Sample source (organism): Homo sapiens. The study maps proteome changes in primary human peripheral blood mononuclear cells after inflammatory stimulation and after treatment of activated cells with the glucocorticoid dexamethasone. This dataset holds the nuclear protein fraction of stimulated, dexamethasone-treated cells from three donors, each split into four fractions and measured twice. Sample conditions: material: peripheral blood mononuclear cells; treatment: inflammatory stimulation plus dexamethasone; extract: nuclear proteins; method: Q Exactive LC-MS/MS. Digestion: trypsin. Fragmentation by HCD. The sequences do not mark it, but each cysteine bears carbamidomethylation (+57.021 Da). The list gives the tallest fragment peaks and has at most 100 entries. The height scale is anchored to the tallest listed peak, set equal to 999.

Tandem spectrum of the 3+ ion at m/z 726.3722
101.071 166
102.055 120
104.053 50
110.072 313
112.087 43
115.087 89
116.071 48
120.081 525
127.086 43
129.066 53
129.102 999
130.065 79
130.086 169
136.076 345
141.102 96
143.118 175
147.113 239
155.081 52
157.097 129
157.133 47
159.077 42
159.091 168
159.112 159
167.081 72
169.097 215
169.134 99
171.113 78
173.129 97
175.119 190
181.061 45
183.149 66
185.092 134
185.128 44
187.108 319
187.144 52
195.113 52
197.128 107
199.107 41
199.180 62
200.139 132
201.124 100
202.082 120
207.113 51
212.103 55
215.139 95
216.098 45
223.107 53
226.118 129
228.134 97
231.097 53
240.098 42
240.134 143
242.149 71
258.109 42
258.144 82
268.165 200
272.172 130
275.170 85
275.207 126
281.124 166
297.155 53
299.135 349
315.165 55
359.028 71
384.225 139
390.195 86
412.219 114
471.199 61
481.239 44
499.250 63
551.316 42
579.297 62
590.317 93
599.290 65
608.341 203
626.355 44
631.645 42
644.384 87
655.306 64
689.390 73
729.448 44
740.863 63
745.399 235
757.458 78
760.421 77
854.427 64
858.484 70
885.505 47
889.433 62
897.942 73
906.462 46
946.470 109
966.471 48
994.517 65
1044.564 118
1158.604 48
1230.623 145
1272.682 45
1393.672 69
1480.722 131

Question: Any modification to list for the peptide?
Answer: No modification to report.

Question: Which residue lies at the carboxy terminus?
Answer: Lysine, symbol K.

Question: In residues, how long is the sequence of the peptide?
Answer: 19 residues long.

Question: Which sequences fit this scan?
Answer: VSVPSNLSYGEWLHGFEKK
Posterior probability: 0.99

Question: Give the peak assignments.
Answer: y1 (147.113); y2 (275.207); y4 (551.316); y5 (608.341); y6 (745.399); y7 (858.484); y8 (1044.564); y10 (1230.623); y12 (1480.722); y12^2 (740.863); y14^2 (854.427); y15^2 (897.942); y16^2 (946.470); b2 (187.108); y1-H2O (129.102); y1-NH3 (130.086); y15-NH3^2 (889.433); b2-H2O (169.097); b3-H2O (268.165); a2 (159.112); PSN-H2O internal (281.124); SNL-H2O internal (297.155); PSN internal (299.135); SNL internal (315.165); PSNL internal (412.219); HGFE internal (471.199); PSNLS internal (499.250); E immonium (102.055); H immonium (110.072); F immonium (120.081); Y immonium (136.076); W immonium (159.091)